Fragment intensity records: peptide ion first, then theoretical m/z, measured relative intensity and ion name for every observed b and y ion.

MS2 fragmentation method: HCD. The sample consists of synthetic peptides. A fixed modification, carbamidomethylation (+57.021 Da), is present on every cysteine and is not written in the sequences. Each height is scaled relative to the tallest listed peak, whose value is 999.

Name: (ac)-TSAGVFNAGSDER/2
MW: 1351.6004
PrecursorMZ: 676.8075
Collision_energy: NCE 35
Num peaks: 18
175.119 270 y1
231.098 50 b2
302.135 470 b3
304.162 709 y2
359.156 999 b4
419.188 40 y3
458.225 120 b5
506.221 50 y4
563.242 260 y5
605.293 10 b6
634.279 220 y6
748.322 360 y7
790.373 10 b8
895.390 909 y8
994.459 130 y9
1051.480 320 y10
1122.517 40 y11
1209.549 10 y12

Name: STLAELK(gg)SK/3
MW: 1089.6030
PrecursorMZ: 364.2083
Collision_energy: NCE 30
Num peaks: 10
147.113 290 y1
189.087 599 b2
234.145 959 y2
302.171 160 b3
373.208 130 b4
476.283 999 y3
502.251 40 b5
589.367 719 y4
718.409 609 y5
789.446 729 y6

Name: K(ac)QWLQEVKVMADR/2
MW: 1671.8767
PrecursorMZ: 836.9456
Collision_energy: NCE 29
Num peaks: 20
175.119 340 y1
290.146 40 y2
299.171 999 b2
361.183 170 y3
428.222 30 b6^2
485.251 549 b3
492.223 410 y4
591.292 240 y5
598.335 170 b4
687.864 679 y11^2
719.387 450 y6
751.893 200 y12^2
818.455 320 y7
855.436 50 b6
947.498 420 y8
1075.556 759 y9
1181.668 210 b9
1188.641 599 y10
1374.720 859 y11
1498.772 50 b12

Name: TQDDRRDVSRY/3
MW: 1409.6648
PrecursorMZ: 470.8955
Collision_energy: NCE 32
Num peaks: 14
182.081 55 y1
230.114 388 b2
345.140 55 b3
386.688 111 b6^2
398.209 111 y6^2
425.214 166 y3
444.202 500 b7^2
460.167 277 b4
476.260 999 y7^2
524.283 500 y4
533.773 55 y8^2
591.286 166 y9^2
616.269 55 b5
639.310 222 y5

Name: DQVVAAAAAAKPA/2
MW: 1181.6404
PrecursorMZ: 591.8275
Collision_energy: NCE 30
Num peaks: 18
187.108 729 y2
244.093 999 b2
315.203 130 y3
343.161 629 b3
442.230 160 b4
457.277 80 y5
513.267 90 b5
528.314 80 y6
584.304 80 b6
599.351 90 y7
655.341 90 b7
670.388 200 y8
726.378 130 b8
741.425 350 y9
797.415 150 b9
840.494 320 y10
868.452 70 b10
939.562 160 y11

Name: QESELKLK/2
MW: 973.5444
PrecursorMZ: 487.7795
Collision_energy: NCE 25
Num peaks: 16
147.113 549 y1
258.108 360 b2
260.197 410 y2
345.140 40 b3
359.229 250 y6^2
388.292 320 y3
414.727 30 b7^2
423.750 40 y7^2
474.183 50 b4
501.376 400 y4
587.267 40 b5
630.419 170 y5
715.362 20 b6
717.451 999 y6
828.446 100 b7
846.493 160 y7